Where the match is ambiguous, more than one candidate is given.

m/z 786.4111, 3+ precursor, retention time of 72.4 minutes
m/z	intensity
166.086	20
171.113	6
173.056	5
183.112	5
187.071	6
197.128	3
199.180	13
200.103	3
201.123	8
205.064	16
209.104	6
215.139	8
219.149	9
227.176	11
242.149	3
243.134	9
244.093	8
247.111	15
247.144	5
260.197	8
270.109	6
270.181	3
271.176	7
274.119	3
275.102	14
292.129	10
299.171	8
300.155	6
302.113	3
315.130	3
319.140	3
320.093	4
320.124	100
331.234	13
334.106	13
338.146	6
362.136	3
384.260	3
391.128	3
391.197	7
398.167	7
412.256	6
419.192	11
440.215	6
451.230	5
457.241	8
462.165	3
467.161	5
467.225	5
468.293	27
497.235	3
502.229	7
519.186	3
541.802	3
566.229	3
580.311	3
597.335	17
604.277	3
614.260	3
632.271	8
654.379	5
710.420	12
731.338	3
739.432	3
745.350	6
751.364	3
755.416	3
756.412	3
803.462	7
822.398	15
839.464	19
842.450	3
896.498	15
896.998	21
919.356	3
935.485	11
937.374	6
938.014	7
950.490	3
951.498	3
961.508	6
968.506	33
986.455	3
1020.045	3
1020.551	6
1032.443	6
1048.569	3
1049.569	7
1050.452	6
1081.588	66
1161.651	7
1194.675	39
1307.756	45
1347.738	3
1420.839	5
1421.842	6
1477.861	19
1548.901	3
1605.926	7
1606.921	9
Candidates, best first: unidentified
Observed mass: 2356.211 Da

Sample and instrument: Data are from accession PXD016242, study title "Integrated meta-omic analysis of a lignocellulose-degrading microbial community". The sample: organism: SEM1b microbial consortium (Ruminiclostridium thermocellum, Coprothermobacter proteolyticus, Methanothermobacter thermautotrophicus and others); material: cells from culture; medium: spruce cellulose medium; time: 23 h. Peptides were produced with trypsin as the protease. The instrument in this experiment was Q Exactive; ions were fragmented by HCD.